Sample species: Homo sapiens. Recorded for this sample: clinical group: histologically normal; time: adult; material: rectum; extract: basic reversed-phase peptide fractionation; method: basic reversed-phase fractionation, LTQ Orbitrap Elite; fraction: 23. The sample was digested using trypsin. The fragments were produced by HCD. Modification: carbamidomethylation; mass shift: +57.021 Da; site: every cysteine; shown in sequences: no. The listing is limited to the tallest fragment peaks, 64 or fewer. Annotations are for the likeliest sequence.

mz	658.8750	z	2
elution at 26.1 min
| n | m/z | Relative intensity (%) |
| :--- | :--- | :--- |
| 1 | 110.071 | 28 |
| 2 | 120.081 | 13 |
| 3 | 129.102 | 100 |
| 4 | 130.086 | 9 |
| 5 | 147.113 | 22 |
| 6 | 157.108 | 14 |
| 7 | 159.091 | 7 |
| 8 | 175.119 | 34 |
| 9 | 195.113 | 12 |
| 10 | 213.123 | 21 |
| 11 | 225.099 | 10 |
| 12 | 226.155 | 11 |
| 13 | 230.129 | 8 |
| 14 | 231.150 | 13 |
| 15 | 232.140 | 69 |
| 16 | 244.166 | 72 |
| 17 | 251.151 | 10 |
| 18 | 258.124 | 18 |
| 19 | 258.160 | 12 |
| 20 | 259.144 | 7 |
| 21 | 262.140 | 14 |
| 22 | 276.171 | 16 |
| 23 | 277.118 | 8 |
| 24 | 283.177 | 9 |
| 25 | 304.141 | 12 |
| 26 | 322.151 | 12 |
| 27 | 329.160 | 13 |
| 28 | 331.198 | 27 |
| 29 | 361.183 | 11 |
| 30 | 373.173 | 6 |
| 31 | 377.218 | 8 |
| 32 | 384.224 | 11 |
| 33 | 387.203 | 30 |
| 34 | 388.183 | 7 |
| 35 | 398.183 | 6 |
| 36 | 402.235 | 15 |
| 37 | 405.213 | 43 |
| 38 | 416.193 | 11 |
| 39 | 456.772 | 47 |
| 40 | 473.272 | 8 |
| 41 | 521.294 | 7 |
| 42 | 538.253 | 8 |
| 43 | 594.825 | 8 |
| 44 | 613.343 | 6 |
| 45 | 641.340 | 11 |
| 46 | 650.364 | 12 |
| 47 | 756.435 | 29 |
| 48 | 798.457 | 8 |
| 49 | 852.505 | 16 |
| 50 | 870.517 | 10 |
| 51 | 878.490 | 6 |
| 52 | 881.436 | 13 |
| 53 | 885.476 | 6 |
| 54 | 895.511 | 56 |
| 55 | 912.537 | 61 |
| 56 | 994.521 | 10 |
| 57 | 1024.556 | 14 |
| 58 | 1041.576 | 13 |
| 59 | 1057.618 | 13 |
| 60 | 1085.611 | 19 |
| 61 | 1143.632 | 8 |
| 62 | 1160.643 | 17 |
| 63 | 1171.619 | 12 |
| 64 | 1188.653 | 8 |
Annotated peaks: 232.140 = y2, 912.537 = y8, 895.511 = y8-NH3, 456.772 = y8²⁺, 405.213 = b3, 175.119 = y1, 387.203 = b3-H2O, 1085.611 = b9, 276.171 = b2, 157.108 = y1-H2O, 1024.556 = y9-NH3, 1041.576 = y9, 1057.618 = a9, 120.081 = F immonium, 650.364 = precursor-NH3²⁺, 1171.619 = y10-NH3, 258.160 = b2-H2O, 361.183 = y3, 283.177 = int. PGK, 1188.653 = y10, 594.825 = y10²⁺, 277.118 = int. FE, 798.457 = y7-NH3, 377.218 = a3, 259.144 = b2-NH3, 521.294 = y9²⁺, 388.183 = b3-NH3, 613.343 = y5-NH3
Peptide matches: {"KFEPGKLREGR": 0.99}
Mods: none
Molecular formula: C58H97N19O16
Monoisotopic mass: 1315.7361 Da
Share of listed intensity explained: 48%
Bond coverage: 6 of 10
Protein match: Calponin-1 (CNN1, P51911)
Species: Homo sapiens
Precursor neutral mass: 1315.735 Da